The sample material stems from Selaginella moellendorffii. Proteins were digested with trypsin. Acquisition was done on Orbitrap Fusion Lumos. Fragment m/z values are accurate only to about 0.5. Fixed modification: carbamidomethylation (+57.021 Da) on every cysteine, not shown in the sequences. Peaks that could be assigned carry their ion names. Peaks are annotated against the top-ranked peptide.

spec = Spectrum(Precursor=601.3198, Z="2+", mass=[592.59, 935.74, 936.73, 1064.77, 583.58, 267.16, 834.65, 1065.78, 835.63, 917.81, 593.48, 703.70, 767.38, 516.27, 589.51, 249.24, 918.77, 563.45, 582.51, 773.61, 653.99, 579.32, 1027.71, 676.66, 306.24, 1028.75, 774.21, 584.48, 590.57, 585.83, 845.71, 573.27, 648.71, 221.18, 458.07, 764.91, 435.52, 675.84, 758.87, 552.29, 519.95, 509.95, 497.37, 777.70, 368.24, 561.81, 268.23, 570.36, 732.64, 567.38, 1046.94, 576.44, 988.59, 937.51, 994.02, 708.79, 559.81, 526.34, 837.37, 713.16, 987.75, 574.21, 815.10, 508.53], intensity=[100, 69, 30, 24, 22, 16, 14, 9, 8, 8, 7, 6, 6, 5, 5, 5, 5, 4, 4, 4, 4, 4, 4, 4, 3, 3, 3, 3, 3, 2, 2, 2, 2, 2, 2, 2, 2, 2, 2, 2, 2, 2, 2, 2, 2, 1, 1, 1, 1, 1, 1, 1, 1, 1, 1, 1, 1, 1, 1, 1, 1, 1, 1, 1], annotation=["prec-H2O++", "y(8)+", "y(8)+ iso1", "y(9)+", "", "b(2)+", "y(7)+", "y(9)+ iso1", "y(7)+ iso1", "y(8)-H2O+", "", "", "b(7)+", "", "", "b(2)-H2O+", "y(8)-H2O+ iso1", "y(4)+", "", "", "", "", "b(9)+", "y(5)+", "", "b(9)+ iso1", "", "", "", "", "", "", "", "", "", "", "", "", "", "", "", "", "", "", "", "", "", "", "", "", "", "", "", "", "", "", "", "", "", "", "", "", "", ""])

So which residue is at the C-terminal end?
That is arginine (R).

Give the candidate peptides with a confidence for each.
{"HETGTLQFIR": "confident"}

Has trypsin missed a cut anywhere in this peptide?
Count: 0.

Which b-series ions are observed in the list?
b2, b7 and b9.